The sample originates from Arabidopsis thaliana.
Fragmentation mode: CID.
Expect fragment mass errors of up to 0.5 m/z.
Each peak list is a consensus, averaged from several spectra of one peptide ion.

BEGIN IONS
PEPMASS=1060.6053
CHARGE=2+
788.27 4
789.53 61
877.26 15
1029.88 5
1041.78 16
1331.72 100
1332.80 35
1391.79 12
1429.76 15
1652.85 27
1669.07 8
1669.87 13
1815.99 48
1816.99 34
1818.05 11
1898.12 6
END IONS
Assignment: [iTRAQ8plex]-YTGYPC[Carbamidomethyl]LGVLLQK[iTRAQ8plex]
Conf.: 0.90
Alternative assignments: none
Modified residues: an iTRAQ 8-plex tag on the N-terminus, carbamidomethylation on C6 and an iTRAQ 8-plex tag on K13 | Molecular formula: C84[13C]14H158N22[15N]2O25S | Protein: Protease Do-like 2, chloroplastic (DEGP2, O82261) | Position in protein: 317-329
Peak assignments: 1331.72 = y9+, 1652.85 = y12+, 789.53 = b4+, 1669.87 = b12+, 788.27 = y4-NH3+, 1332.80 = y9+ isotope